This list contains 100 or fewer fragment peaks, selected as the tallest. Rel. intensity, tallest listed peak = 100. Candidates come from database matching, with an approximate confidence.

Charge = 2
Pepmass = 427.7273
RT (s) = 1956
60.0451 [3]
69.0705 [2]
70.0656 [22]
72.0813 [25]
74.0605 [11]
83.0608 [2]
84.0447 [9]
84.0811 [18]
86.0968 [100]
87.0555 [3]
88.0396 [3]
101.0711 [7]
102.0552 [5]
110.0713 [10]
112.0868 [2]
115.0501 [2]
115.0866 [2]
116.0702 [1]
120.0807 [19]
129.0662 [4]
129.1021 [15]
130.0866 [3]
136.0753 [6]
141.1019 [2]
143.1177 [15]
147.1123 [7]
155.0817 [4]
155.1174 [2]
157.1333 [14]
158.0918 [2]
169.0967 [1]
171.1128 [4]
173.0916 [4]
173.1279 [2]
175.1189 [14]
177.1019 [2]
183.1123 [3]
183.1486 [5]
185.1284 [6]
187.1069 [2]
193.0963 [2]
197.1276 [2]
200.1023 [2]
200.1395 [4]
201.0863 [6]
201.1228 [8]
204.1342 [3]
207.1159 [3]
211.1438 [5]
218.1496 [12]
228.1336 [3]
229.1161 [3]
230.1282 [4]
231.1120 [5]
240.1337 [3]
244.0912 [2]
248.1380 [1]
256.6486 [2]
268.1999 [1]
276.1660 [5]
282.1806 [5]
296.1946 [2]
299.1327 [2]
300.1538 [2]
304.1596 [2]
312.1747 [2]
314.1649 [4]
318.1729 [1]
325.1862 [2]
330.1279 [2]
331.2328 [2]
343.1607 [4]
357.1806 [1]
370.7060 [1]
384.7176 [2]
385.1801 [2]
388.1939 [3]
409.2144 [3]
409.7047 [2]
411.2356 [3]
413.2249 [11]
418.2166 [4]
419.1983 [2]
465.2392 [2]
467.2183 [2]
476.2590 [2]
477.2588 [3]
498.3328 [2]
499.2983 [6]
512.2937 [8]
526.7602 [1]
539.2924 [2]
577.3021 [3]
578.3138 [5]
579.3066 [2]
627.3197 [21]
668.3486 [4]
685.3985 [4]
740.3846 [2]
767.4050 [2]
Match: NLDSIHR, 0.80
Peaks accounted for:
  86.10 Imm-L/I
  627.32 y5
  175.12 y1
  110.07 Imm-H
  512.29 y4
  200.14 a2
  343.16 b3
  314.16 y5++
  87.06 a1
  228.13 b2
  60.05 Imm-S
  88.04 Imm-D
  158.09 y1-NH3
  256.65 y4++
  112.09 Imm-R-NH3
  312.17 y2
  370.71 y6++
  248.14 y4-NH3++

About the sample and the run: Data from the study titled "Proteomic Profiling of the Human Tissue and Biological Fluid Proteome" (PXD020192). Derived from Homo sapiens. Recorded for this sample: material: medulla oblongata; clinical group: normal. Proteins were cut into peptides with trypsin. The peptide ions were fragmented by HCD; the mass spectrometer was Q Exactive HF.